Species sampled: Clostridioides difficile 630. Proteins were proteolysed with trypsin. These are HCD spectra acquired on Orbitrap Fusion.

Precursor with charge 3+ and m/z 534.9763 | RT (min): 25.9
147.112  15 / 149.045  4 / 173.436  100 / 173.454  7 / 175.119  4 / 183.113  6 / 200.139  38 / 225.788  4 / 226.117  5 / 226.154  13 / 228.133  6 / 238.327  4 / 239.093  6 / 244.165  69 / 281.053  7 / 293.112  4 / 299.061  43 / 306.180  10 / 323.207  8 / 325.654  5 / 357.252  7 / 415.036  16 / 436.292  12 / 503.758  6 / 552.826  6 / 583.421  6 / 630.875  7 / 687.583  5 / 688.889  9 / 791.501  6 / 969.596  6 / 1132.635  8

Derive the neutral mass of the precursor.
A neutral mass of 1601.907 Da follows from (m/z − 1.00728) × 3.

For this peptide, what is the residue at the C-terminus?
K, lysine.

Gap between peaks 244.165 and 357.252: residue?
The difference is 113.087, which corresponds to leucine or isoleucine (L/I), residue mass 113.084.

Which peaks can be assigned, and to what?
y1 147.112
a2 200.139
y2-H2O 226.154
b2 228.133
y2 244.165
y3 357.252
y5 583.421
y10++ 630.875
y8 969.596

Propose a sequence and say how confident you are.
NLDKYEKEIIIPK
Certainty: confident

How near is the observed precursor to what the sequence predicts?
Expected m/z 534.9749; deviation +2.6 ppm.

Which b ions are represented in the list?
b2.

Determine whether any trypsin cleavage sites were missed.
2 in total, after K4 and K7.

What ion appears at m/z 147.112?
The m/z 147.112 peak is y1, meaning the last residue (K), charge 1+.